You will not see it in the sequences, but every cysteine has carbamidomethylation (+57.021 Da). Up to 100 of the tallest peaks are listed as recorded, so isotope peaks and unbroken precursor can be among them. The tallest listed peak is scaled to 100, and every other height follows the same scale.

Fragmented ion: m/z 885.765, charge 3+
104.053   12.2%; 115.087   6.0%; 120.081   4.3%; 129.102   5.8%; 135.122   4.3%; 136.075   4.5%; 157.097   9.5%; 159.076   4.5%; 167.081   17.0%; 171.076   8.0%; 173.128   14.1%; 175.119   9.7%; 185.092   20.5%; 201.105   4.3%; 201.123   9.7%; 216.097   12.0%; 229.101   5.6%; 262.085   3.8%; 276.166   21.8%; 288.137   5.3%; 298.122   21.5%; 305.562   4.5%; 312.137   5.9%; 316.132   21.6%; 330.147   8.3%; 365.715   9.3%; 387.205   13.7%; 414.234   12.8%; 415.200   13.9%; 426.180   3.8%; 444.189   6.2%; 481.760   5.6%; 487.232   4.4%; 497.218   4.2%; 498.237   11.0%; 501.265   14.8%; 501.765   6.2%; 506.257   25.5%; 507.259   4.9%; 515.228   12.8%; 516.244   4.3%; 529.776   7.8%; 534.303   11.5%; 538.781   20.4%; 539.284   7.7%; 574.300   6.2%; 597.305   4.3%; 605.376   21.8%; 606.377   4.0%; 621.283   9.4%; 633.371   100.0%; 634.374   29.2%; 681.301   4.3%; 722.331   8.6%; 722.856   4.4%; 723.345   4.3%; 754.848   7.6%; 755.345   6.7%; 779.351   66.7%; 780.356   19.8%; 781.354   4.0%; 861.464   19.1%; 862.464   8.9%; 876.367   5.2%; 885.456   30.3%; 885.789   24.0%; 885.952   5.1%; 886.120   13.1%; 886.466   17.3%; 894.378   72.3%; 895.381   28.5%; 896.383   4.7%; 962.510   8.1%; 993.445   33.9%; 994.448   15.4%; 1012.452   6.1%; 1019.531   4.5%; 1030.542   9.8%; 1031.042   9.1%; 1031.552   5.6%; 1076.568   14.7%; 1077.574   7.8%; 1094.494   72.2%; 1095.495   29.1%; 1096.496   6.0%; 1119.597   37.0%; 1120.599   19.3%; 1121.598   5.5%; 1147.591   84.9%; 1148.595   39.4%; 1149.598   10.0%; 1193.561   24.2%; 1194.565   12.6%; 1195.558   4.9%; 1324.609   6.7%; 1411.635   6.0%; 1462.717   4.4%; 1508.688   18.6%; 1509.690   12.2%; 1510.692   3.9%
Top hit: RITYVPMTGGAPSMVTVDGTDTETR, probability 0.99
Modified residues: none | Molecular formula: C111H183N31O40S2 | Calculated mass: 2654.2680 Da | Matched intensity: 83% | Backbone bonds with an ion: 20 of 24 | Protein: Tenascin (Tnc, Q80YX1) | Residues: 1650-1674 | Organism: Mus musculus | Measured neutral mass: 2654.273 Da | Cleavage: one end was not made by the enzyme
Peak identities: 175.12 -> y_1 | 276.17 -> y_2 | 506.26 -> y_4 | 621.28 -> y_5 | 722.33 -> y_6 | 779.35 -> y_7 | 894.38 -> y_8 | 993.45 -> y_9 | 1094.49 -> y_10 | 1193.56 -> y_11 | 1324.61 -> y_12 | 1411.64 -> y_13 | 1508.69 -> y_14 | 754.85 -> y_14^2+ | 534.30 -> b_4 | 633.37 -> b_5 | 365.72 -> b_6^2+ | 861.46 -> b_7 | 962.51 -> b_8 | 481.76 -> b_8^2+ | 1019.53 -> b_9 | 538.78 -> b_10^2+ | 1147.59 -> b_11 | 574.30 -> b_11^2+ | 1462.72 -> b_14 | 876.37 -> y_8-H2O | 501.27 -> b_9-H2O^2+ | 529.78 -> b_10-H2O^2+ | 722.86 -> b_14-H2O^2+ | 723.35 -> b_14-NH3^2+ | 605.38 -> a_5 | 1119.60 -> a_11 | 157.10 -> PS-CO internal | 159.08 -> TG internal | 167.08 -> PS-H2O internal | 173.13 -> VT-CO internal | 185.09 -> PS internal | 201.11 -> PM-CO internal | 201.12 -> VT internal | 216.10 -> TGG internal | 229.10 -> PM internal | 298.12 -> PSM-H2O internal | 312.14 -> PMT-H2O internal | 316.13 -> PSM internal | 330.15 -> PMT internal | 415.20 -> PSMV internal | 444.19 -> PMTGG internal | 515.23 -> PMTGGA internal | 104.05 -> immonium M | 136.08 -> immonium Y | 501.77 -> b_9-H2O^2+ isotope | 507.26 -> y_4 isotope | 539.28 -> b_10^2+ isotope | 606.38 -> a_5 isotope | 634.37 -> b_5 isotope | 755.35 -> y_14^2+ isotope | 780.36 -> y_7 isotope | 781.35 -> y_7 2nd isotope | 862.46 -> b_7 isotope | 895.38 -> y_8 isotope | 896.38 -> y_8 2nd isotope | 994.45 -> y_9 isotope | 1095.50 -> y_10 isotope | 1096.50 -> y_10 2nd isotope | 1120.60 -> a_11 isotope | 1121.60 -> a_11 2nd isotope | 1148.60 -> b_11 isotope | 1149.60 -> b_11 2nd isotope | 1194.57 -> y_11 isotope | 1195.56 -> y_11 2nd isotope | 1509.69 -> y_14 isotope | 1510.69 -> y_14 2nd isotope

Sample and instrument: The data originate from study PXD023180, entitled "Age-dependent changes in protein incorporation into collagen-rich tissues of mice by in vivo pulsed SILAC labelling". The sample was obtained from Mus musculus. Sample conditions: treatment: pulsed SILAC heavy lysine diet. The peptides come from proteins digested with trypsin. Tandem mass spectra were obtained by HCD.